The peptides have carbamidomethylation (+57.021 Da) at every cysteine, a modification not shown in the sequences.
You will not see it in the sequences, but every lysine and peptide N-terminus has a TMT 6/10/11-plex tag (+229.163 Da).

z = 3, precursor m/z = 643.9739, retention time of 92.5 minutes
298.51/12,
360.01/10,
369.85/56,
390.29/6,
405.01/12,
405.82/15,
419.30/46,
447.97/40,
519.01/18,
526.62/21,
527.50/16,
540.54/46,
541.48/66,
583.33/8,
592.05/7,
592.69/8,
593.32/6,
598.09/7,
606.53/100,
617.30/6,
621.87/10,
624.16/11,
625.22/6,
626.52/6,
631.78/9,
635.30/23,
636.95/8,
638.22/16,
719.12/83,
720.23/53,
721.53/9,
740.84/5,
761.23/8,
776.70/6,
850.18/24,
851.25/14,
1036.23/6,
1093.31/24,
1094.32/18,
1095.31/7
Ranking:
- CPHNVGWMPGFNER (prob. 99%)
Modifications: only the fixed ones | Calculated monoisotopic mass: 1928.8977 Da | Intensity explained: 58% | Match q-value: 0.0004 | Organism: Mus musculus | Precursor neutral mass: 1928.900 Da | Order not shown by the fragments: C1-H3, P9-R14
Matched peaks:
* 360.01 = y6^2+
* 369.85 = b4^2+
* 419.30 = b5^2+
* 447.97 = b6^2+
* 519.01 = y8^2+
* 540.54 = b7^2+
* 606.53 = b8^2+
* 624.16 = b3
* 719.12 = y6
* 850.18 = y7
* 851.25 = y7 iso1
* 1036.23 = y8
* 1093.31 = y9
* 1094.32 = y9 iso1

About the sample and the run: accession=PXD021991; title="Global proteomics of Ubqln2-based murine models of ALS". The study's record names Homo sapiens and Mus musculus. Sample conditions: material: hippocampus; tmt channels: Ubqln2 knockout and wild type littermates mixed; method: TMT10-plex SPS-MS3, Orbitrap Fusion; fraction: 10. Enzymatic digestion was performed using trypsin. The data were collected using CID fragmentation. Low-resolution MS/MS; allow 0.5 m/z on fragment masses.